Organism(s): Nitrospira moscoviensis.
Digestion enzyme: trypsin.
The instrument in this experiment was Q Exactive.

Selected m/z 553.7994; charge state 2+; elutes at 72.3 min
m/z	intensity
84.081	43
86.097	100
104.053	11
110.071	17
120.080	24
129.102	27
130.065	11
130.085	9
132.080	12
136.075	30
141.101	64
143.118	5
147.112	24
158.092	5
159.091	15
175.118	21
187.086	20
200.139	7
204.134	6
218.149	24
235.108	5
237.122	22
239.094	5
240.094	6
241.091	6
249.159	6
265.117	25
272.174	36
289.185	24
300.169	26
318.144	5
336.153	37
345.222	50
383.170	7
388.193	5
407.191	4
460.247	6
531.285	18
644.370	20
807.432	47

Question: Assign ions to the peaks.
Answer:
imm. L/I 86.097
imm. Y 136.075
y1-NH3 158.092
imm. W 159.091
y1 175.118
a2 272.174
b2 300.169
y3 345.222
y4 460.247
y5 531.285
y6 644.370
y7 807.432

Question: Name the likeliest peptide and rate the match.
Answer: LWYLADGIR
Confidence: 0.99

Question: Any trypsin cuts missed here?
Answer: No missed sites.

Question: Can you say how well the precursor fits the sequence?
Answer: We calculate m/z 553.8033, so the error is -7.0 ppm.

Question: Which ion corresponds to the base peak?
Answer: That peak, m/z 86.097, is imm. L/I: the immonium ion of leucine or isoleucine.